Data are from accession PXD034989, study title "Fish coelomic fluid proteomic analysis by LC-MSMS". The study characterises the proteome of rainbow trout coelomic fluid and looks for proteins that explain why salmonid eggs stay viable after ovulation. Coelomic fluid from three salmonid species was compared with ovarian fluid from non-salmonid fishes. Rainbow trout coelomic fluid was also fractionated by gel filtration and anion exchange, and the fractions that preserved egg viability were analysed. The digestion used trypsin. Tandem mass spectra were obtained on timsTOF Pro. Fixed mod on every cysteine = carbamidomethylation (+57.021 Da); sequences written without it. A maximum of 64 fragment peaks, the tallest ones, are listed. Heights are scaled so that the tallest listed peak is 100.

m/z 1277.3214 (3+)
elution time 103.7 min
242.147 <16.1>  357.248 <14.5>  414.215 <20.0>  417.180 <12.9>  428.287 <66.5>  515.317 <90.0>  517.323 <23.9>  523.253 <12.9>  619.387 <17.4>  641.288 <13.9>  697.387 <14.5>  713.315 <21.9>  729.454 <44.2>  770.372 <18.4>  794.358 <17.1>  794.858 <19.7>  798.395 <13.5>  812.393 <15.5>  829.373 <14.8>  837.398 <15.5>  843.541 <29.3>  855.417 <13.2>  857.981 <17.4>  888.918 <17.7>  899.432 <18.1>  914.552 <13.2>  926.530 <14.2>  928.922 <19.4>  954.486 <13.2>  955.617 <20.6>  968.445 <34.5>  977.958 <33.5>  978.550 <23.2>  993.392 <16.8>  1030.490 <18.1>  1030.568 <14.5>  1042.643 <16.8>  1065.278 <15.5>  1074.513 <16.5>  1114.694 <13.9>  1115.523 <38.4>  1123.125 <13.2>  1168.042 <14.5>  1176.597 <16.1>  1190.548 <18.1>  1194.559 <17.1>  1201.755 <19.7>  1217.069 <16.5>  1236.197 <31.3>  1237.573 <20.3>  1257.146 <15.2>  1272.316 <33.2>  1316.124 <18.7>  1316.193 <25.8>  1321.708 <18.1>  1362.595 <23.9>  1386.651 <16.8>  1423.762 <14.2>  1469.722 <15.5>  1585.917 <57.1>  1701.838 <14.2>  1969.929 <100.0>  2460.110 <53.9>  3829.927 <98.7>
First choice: WVQENIESFGGDPQSVTIAGESAGGISASILTLSPLAK
Estimated confidence: high, 90%
Mods: none | Monoisotopic mass: 3828.9422 Da | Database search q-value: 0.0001 | Observed mass: 3828.942 Da | Order taken from the database: W1-Q3, E4-I6, S8-G10, G11-D12, P13-T17, I18-G20, S22-G24, G25-A28, T32-L33, P35-K38
Peak labels:
242.147 <16.1> [internal-IAG]  357.248 <14.5> [?]  414.215 <20.0> [b3]  417.180 <12.9> [?]  428.287 <66.5> [y4]  515.317 <90.0> [y5]  517.323 <23.9> [?]  523.253 <12.9> [?]  619.387 <17.4> [?]  641.288 <13.9> [?]  697.387 <14.5> [?]  713.315 <21.9> [?]  729.454 <44.2> [y7]  770.372 <18.4> [b6]  794.358 <17.1> [?]  794.858 <19.7> [?]  798.395 <13.5> [?]  812.393 <15.5> [?]  829.373 <14.8> [?]  837.398 <15.5> [?]  843.541 <29.3> [?]  855.417 <13.2> [?]  857.981 <17.4> [y18++]  888.918 <17.7> [?]  899.432 <18.1> [b7]  914.552 <13.2> [?]  926.530 <14.2> [?]  928.922 <19.4> [?]  954.486 <13.2> [?]  955.617 <20.6> [y9]  968.445 <34.5> [b8-H2O]  977.958 <33.5> [?]  978.550 <23.2> [y21++]  993.392 <16.8> [?]  1030.490 <18.1> [?]  1030.568 <14.5> [?]  1042.643 <16.8> [y10]  1065.278 <15.5> [?]  1074.513 <16.5> [?]  1114.694 <13.9> [?]  1115.523 <38.4> [b9-H2O]  1123.125 <13.2> [?]  1168.042 <14.5> [?]  1176.597 <16.1> [?]  1190.548 <18.1> [b10]  1194.559 <17.1> [?]  1201.755 <19.7> [?]  1217.069 <16.5> [?]  1236.197 <31.3> [?]  1237.573 <20.3> [?]  1257.146 <15.2> [?]  1272.316 <33.2> [?]  1316.124 <18.7> [?]  1316.193 <25.8> [?]  1321.708 <18.1> [?]  1362.595 <23.9> [b12]  1386.651 <16.8> [?]  1423.762 <14.2> [?]  1469.722 <15.5> [?]  1585.917 <57.1> [y17]  1701.838 <14.2> [?]  1969.929 <100.0> [b18-H2O]  2460.110 <53.9> [b24]  3829.927 <98.7> [parent]